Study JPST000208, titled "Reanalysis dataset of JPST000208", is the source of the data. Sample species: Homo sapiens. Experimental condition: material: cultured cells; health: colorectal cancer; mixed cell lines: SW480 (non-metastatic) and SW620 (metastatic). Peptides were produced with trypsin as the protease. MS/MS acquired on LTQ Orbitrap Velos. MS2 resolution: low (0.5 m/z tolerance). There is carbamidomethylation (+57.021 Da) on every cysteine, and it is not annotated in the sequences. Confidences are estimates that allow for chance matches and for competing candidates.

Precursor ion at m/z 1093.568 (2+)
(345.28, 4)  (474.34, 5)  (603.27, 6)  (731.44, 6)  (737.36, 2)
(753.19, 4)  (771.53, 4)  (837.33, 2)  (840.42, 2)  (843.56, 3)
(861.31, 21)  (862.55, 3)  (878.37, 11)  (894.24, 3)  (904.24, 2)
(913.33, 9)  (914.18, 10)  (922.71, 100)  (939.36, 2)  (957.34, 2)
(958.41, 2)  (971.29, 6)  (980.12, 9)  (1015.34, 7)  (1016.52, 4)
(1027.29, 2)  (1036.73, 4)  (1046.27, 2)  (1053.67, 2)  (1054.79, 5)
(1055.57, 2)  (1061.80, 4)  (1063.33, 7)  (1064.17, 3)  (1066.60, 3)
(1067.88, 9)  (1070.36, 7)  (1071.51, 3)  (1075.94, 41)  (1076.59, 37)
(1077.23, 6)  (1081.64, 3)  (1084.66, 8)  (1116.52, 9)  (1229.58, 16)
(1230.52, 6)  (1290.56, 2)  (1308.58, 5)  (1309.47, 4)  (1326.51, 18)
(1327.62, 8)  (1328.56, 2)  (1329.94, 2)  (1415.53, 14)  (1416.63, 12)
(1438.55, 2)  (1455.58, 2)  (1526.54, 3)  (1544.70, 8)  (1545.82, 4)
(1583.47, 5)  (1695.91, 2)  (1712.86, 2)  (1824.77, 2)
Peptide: NLDGNKESVITHFKEEIGR, probability 99%
Bond coverage: 13 of 18 | Measured neutral mass: 2185.121 Da | Order taken from the database: G4-K6, S8-V9, I17-R19
Annotated peaks: 345.28 y3, 474.34 y4, 603.27 y5, 731.44 y6, 753.19 b7-H2O, 840.42 b8-H2O, 861.31 y7-NH3, 878.37 y7, 922.71 y16++, 939.36 b9-H2O, 957.34 b9, 980.12 y17++, 1015.34 y8, 1016.52 y8 iso1, 1036.73 y18++, 1070.36 b10, 1071.51 b10 iso1, 1084.66 p-H2O++, 1116.52 y9, 1229.58 y10, 1230.52 y10 iso1, 1290.56 b12-H2O, 1308.58 b12, 1309.47 b12 iso1, 1415.53 y12, 1416.63 y12 iso1, 1438.55 b13-NH3, 1455.58 b13, 1544.70 y13, 1545.82 y13 iso1, 1712.86 b15, 1824.77 b16-NH3